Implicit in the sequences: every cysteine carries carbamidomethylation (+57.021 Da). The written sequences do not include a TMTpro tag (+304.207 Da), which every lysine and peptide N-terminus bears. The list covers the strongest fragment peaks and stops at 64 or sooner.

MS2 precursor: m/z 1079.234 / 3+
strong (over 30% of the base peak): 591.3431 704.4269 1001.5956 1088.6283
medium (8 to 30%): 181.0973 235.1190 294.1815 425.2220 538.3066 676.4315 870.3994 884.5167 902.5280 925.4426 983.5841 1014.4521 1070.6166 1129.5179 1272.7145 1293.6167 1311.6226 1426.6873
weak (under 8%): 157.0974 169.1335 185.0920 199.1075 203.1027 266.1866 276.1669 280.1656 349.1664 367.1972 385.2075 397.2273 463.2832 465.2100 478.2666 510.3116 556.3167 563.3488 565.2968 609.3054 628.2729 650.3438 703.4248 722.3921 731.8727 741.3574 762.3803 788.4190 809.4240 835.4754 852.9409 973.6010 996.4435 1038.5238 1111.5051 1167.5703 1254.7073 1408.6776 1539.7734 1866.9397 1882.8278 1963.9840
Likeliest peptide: GTQLPTVSPSPPVMIPTVPHTEYIEGSP
Confidence: 90%
Molecular formula: C140[13C]7H232N32[15N]2O45S
Matched intensity: 78%
Cleavages seen: 12 of 27
Source protein: Microtubule-associated protein 6 (Map6, Q7TSJ2)
Protein positions: 879-906
Neutral mass: 3234.680 Da
Ion assignments:
203.1027  y2
1129.5179  y10
1426.6873  y13
1539.7734  y14
1866.9397  y17
1963.9840  y18
463.2832  b2
591.3431  b3
704.4269  b4
902.5280  b6
1001.5956  b7
1088.6283  b8
1272.7145  b10
185.0920  y2-H2O
1014.4521  y9-H2O
1111.5051  y10-H2O
1311.6226  y12-H2O
1408.6776  y13-H2O
884.5167  b6-H2O
983.5841  b7-H2O
1070.6166  b8-H2O
1254.7073  b10-H2O
563.3488  a3
676.4315  a4
973.6010  a7
181.0973  internal PT-H2O
199.1075  internal PT
235.1190  internal PH
294.1815  internal PPV
385.2075  internal PTVS
425.2220  internal PPVM
465.2100  internal PHTE
478.2666  internal PSPPV
538.3066  internal PPVMI
609.3054  internal PSPPVM
628.2729  internal PHTEY
741.3574  internal PHTEYI

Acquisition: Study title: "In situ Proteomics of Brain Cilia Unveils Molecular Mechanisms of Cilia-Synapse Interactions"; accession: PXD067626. Sampled organism(s): Mus musculus. Sample conditions: extract: streptavidin-enriched biotinylated proteins; fraction: fraction 7. Protease for the digest: trypsin. Fragmentation mode: HCD.